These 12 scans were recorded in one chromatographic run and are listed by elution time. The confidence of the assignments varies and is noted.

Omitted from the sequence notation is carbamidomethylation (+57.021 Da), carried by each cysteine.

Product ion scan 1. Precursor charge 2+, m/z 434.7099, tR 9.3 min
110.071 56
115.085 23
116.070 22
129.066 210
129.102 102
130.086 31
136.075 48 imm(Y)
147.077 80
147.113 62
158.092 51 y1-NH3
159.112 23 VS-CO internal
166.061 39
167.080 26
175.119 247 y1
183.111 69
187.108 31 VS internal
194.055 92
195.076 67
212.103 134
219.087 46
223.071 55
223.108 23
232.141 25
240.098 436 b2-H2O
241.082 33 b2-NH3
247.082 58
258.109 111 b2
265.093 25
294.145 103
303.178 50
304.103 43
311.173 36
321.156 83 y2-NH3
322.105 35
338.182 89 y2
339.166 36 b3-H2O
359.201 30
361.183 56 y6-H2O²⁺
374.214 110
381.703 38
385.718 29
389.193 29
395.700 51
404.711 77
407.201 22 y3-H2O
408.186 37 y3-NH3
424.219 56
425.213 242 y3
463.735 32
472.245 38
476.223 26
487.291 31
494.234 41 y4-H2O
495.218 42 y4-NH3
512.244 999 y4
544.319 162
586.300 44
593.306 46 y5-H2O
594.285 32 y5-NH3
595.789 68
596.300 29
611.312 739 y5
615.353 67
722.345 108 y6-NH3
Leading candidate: EQVSSYR (very strong)

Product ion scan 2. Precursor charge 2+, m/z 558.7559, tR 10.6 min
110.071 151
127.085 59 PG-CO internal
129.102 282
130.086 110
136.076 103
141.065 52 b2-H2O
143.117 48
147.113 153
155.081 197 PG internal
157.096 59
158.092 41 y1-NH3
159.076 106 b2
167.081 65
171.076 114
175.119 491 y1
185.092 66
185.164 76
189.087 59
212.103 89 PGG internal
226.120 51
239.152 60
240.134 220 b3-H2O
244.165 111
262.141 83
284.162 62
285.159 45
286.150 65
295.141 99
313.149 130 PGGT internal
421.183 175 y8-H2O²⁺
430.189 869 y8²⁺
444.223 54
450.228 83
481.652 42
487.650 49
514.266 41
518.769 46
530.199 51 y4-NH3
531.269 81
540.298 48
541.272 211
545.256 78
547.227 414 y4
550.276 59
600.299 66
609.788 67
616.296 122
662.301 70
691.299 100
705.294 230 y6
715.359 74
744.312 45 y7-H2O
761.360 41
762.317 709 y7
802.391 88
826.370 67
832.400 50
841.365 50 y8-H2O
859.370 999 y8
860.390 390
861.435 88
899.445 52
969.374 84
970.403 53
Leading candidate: GTVPGGTPCDR (very strong)

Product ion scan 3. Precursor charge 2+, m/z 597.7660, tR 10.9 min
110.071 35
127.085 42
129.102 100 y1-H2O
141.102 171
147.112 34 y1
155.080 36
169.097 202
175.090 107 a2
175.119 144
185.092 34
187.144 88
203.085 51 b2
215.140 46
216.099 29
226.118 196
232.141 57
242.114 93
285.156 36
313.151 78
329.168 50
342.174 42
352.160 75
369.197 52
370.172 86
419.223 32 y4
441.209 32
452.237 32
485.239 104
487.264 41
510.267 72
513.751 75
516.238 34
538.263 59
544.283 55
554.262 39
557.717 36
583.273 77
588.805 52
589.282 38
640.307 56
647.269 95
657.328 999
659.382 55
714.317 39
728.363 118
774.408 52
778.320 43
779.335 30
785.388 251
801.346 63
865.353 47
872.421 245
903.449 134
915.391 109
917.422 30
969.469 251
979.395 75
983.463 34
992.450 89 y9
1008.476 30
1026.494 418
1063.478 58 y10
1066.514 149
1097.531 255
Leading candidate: MASDEEIQGSK (moderate)

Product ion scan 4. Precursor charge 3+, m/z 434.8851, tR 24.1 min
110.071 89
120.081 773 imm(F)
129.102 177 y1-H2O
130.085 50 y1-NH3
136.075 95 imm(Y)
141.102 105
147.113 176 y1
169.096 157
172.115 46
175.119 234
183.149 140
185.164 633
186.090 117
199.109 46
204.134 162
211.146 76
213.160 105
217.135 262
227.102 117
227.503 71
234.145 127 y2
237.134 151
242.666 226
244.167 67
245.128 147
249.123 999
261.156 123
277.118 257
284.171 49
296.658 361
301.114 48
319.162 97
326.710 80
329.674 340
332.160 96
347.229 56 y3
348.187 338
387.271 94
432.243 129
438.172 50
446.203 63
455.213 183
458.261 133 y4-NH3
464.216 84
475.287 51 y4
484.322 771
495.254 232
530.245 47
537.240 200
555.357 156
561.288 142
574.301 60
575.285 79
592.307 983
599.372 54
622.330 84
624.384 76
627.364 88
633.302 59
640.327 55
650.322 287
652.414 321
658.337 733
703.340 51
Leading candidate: FKEEYMQLSK (strong)
Likely interfering peptide: VHNEGLPAPIVR/3 at m/z 434.58, with 175.119 (y1), 237.134 (b2), 387.271 (y3), 484.322 (y4), 537.240 (b5), 555.357 (y5), 650.322 (b6), 652.414 (y6)

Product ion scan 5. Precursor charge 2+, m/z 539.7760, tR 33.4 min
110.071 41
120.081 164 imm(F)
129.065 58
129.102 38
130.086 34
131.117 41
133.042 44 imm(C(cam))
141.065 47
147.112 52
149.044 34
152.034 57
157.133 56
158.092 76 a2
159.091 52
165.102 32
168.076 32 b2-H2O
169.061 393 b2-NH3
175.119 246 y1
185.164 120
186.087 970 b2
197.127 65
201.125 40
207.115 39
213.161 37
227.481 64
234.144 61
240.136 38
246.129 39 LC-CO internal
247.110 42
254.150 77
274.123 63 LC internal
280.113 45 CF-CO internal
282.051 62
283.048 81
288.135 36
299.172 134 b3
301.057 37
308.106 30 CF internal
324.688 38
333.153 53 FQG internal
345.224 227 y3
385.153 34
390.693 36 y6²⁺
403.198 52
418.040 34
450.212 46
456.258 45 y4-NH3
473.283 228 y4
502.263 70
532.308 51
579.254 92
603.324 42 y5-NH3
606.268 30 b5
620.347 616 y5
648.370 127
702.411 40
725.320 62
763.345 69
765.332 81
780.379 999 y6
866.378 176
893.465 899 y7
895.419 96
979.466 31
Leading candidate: GQLCFQGLR (very strong)
Likely interfering peptide: VLTWESGMR/2 at m/z 539.77, with 213.161 (b2), 450.212 (y4), 579.254 (y5), 765.332 (y6), 866.378 (y7), 979.466 (y8)

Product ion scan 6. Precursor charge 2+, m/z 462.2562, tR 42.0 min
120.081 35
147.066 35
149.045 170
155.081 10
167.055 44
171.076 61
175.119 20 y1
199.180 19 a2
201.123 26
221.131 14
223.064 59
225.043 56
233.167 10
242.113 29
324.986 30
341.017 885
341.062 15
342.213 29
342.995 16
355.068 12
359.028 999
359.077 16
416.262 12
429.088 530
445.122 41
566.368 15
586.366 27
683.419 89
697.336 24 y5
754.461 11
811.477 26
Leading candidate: LLLDMYR (strong)

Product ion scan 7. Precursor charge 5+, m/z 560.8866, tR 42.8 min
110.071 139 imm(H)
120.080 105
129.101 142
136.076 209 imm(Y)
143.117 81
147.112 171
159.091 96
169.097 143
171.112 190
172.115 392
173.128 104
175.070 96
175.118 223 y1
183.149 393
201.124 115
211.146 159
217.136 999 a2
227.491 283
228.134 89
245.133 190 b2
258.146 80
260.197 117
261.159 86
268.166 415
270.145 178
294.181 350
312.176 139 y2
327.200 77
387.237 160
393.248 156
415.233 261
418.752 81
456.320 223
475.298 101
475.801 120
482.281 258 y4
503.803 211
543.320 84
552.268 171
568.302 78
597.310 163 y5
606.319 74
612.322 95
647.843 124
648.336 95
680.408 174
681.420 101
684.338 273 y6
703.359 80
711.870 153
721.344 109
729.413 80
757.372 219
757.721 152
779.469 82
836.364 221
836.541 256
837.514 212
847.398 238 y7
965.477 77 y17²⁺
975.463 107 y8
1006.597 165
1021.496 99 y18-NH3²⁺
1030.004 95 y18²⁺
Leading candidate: MISSLPIEADKYHVGLAQYSDGLHR (strong)

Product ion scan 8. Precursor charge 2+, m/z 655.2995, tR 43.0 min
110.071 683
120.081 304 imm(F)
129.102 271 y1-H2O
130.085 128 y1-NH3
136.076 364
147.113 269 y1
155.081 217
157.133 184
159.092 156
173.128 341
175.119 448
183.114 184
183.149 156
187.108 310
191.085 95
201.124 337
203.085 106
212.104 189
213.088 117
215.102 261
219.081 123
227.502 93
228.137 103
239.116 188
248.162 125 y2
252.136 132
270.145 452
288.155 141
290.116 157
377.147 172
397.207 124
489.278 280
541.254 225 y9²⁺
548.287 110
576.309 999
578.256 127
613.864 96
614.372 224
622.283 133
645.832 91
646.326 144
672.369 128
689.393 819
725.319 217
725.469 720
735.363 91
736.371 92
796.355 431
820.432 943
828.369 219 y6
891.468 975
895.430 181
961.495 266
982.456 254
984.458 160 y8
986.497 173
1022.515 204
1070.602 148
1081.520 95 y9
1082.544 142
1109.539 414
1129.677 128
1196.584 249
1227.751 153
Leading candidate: (+42.01)-ADPGVCCFITK (strong)
Likely interfering peptide: LSSMAMISGLSGR/2 at m/z 655.33, with 175.119 (y1), 201.124 (b2), 288.155 (b3), 489.278 (y5), 576.309 (y6), 689.393 (y7), 820.432 (y8), 891.468 (y9), 1022.515 (y10), 1109.539 (y11)

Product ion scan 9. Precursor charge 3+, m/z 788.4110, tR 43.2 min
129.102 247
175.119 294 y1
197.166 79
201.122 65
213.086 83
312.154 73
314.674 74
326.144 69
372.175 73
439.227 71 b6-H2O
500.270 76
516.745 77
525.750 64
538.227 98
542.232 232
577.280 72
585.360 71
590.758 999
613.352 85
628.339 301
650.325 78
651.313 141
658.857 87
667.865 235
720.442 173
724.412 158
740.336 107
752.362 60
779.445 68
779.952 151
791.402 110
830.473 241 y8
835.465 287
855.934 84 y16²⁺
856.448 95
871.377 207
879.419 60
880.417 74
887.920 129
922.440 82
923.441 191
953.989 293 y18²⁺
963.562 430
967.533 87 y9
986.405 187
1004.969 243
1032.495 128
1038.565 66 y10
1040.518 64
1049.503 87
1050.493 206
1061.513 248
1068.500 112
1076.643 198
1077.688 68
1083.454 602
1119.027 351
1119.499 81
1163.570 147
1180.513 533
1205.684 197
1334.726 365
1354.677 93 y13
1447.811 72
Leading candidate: GGGLTAPVDIQGCVAHPSSTLLGR (strong)

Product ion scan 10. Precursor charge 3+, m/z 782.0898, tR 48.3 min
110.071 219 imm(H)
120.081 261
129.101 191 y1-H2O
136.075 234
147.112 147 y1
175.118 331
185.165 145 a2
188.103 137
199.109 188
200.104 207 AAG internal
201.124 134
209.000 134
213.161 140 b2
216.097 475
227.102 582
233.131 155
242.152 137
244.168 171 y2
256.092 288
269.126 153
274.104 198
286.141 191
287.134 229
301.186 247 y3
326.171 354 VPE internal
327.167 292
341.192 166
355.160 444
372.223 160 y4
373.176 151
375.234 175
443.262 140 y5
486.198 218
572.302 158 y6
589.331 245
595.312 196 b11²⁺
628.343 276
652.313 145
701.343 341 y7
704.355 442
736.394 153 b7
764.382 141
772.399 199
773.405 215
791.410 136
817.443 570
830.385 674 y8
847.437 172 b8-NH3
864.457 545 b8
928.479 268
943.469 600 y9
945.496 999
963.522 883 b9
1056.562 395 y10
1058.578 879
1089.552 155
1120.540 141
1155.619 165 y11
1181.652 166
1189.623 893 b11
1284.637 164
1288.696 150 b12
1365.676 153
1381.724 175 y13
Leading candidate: VLSVHEAQVPEVLLEEEAAGPK (strong)
Likely interfering peptide: EGSVMLQIDVDTVR/2 at m/z 781.40, with 175.118 (y1), 274.104 (b3), 375.234 (y3), 589.331 (y5), 704.355 (y6), 817.443 (y7), 945.496 (y8), 1058.578 (y9)

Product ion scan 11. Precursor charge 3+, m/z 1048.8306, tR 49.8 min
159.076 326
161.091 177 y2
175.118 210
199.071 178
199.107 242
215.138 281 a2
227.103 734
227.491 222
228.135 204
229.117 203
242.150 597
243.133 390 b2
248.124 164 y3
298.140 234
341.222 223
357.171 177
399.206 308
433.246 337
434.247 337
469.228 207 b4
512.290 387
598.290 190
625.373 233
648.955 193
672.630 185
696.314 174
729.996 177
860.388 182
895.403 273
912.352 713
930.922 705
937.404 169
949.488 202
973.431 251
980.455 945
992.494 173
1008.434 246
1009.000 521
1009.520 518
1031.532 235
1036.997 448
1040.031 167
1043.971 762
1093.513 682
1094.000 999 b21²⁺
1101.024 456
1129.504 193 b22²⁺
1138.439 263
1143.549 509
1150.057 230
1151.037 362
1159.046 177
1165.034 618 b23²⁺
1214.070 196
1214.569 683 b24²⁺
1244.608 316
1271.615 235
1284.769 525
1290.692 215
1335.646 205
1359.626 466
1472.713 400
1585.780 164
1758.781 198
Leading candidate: LEPEPPQDTEEDPGRPGAAEAAAVLQVESAA (strong)

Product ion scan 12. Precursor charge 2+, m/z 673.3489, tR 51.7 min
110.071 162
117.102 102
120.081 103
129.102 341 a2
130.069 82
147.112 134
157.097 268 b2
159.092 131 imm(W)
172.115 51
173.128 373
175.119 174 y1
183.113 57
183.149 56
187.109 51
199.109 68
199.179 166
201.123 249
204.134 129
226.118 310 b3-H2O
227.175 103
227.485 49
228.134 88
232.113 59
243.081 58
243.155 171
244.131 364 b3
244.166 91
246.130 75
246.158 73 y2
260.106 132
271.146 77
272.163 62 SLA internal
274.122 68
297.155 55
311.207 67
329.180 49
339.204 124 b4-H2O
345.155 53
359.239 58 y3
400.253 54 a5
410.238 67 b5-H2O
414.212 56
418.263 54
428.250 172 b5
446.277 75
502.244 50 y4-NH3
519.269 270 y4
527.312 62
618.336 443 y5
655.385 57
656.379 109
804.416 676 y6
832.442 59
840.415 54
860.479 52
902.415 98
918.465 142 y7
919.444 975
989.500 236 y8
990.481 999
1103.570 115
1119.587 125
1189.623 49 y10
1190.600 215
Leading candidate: GVSLANWVCLAR (strong)

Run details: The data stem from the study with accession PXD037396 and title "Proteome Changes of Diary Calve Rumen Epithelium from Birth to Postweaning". The sample derives from Bos taurus. The sample: strain: Holstein; material: rumen epithelium. Digested with trypsin. Which instrument and fragmentation? Q Exactive HF and HCD.